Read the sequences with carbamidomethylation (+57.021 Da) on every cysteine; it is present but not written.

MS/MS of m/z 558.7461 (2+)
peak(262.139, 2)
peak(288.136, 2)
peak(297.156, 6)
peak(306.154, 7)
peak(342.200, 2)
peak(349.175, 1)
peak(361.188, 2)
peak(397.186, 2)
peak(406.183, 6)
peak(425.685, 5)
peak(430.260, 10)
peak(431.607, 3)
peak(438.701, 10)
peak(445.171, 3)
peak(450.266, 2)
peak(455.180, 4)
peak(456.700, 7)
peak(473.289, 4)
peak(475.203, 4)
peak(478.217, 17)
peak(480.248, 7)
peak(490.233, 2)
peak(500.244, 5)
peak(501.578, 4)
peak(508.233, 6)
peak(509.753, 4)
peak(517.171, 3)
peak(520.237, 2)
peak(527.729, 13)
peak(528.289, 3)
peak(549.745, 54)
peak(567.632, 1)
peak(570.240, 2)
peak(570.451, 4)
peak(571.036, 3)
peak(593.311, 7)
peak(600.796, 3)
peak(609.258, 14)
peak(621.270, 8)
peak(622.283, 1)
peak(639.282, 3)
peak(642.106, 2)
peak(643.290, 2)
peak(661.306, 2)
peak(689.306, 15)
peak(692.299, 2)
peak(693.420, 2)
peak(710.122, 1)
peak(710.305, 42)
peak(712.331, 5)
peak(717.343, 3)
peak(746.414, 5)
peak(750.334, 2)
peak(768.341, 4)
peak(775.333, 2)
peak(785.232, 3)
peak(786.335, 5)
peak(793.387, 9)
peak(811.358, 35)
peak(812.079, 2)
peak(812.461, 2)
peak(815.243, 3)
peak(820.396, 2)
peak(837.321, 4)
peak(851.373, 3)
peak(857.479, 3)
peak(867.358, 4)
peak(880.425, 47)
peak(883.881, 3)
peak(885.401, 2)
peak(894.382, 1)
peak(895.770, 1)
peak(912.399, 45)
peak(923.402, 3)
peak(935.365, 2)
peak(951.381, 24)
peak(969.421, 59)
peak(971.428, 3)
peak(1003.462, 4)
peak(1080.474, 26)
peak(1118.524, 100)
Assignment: FGTTTMESDK
How sure: confident, 99%
Could also be: -
Modifications: none | Chemical formula: C46H73N11O19S | Backbone bonds with an ion: 8 of 9 | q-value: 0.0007 | Precursor neutral mass: 1115.478 Da
Fragment annotation: y9 = 969.421 | precursor-H2O++ = 549.745 | y8 = 912.399 | y6 = 710.305 | y7 = 811.358 | y4 = 478.217 | y5 = 609.258 | b6-H2O = 621.270 | a5 = 480.248 | y8++ = 456.700 | b5 = 508.233 | y7++ = 406.183 | b6 = 639.282 | y2 = 262.139 | b3-H2O = 288.136 | y6-H2O = 692.299 | b5-H2O = 490.233 | y8-H2O = 894.382 | y3 = 349.175

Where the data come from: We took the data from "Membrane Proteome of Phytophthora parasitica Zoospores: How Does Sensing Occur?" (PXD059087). The sample is from Phytophthora nicotianae. Sample conditions: material: zoospore cell body membrane fraction; time: zoospore stage; medium: V8 liquid medium, then 2% water agar for 7 days, zoospores released in water; extract: membrane-enriched (Mem-PER), SDS-PAGE gel band in-gel tryptic digest. The sample was digested using trypsin. Recorded on timsTOF Pro.